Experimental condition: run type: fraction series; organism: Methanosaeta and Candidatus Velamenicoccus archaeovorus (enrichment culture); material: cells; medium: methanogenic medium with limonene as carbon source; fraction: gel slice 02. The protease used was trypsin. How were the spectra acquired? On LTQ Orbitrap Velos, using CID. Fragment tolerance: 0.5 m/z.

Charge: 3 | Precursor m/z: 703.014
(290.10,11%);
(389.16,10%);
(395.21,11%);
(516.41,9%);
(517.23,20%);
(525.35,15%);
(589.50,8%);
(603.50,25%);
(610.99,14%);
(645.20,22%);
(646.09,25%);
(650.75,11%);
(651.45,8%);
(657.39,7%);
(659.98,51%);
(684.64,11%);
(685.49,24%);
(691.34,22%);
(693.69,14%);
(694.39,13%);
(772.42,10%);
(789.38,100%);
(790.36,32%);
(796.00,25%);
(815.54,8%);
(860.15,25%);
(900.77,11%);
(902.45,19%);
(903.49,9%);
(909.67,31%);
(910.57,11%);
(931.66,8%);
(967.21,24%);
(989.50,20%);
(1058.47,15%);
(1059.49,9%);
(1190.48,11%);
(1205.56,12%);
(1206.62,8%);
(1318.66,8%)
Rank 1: VKIEDAGDTEFLSGQQVDR, confident, 99%
Monoisotopic mass: 2106.0229 Da
Intensity explained: 73%
Neutral mass: 2106.020 Da
Order not shown by the fragments: V1-E10, S13-G14
Matched peaks:
(290.10,11%) y2;
(389.16,10%) y3;
(395.21,11%) y7++;
(516.41,9%) y9-H2O++;
(517.23,20%) y4;
(525.35,15%) y9++;
(589.50,8%) unassigned;
(603.50,25%) b11++;
(610.99,14%) unassigned;
(645.20,22%) y5;
(646.09,25%) unassigned;
(650.75,11%) b12-H2O++;
(651.45,8%) unassigned;
(657.39,7%) unassigned;
(659.98,51%) b12++;
(684.64,11%) unassigned;
(685.49,24%) unassigned;
(691.34,22%) unassigned;
(693.69,14%) unassigned;
(694.39,13%) b13-H2O++;
(772.42,10%) y7-NH3;
(789.38,100%) y7;
(790.36,32%) y7 M+1;
(796.00,25%) b15++;
(815.54,8%) unassigned;
(860.15,25%) b16++;
(900.77,11%) unassigned;
(902.45,19%) y8;
(903.49,9%) y8 M+1;
(909.67,31%) b17++;
(910.57,11%) unassigned;
(931.66,8%) y17-H2O++;
(967.21,24%) b18++;
(989.50,20%) unassigned;
(1058.47,15%) b10;
(1059.49,9%) b10 M+1;
(1190.48,11%) unassigned;
(1205.56,12%) b11;
(1206.62,8%) b11 M+1;
(1318.66,8%) b12